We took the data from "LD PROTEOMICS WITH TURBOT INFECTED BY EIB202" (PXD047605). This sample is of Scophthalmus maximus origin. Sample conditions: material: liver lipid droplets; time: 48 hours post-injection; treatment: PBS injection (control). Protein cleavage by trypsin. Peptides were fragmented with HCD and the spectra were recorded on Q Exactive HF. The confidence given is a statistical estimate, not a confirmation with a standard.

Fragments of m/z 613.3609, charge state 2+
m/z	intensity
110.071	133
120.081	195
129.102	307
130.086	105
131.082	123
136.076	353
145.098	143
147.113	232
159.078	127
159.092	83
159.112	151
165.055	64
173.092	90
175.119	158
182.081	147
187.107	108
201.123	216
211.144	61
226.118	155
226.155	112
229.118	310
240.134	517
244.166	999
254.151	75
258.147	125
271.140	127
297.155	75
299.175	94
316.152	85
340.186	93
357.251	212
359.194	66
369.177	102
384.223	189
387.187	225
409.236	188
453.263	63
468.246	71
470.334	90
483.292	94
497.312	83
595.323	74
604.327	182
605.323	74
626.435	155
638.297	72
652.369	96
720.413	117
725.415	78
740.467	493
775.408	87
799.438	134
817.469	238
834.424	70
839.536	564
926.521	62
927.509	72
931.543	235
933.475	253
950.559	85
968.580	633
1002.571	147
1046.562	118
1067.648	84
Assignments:
129.102  y1-H2O
130.086  y1-NH3
131.082  a2
147.113  y1
159.078  b2
159.112  int. SV-CO
187.107  int. SV
201.123  int. VE-CO
211.144  int. IP
226.155  y2-H2O
229.118  int. VE
240.134  b3-H2O
244.166  y2
258.147  b3
271.140  int. VNG
316.152  int. SVE
357.251  y3
359.194  a4
369.177  b4-H2O
384.223  int. NGVI
387.187  b4
468.246  b5-H2O
470.334  y4
740.467  y7
839.536  y8
968.580  y9
1067.648  y10
Leading candidate: ASVEVNGVIIPK
Conf.: secure
Molecular formula: C55H96N14O17
Mass error: -0.4 ppm
Intensity explained: 58%
Bond coverage: 8 of 11
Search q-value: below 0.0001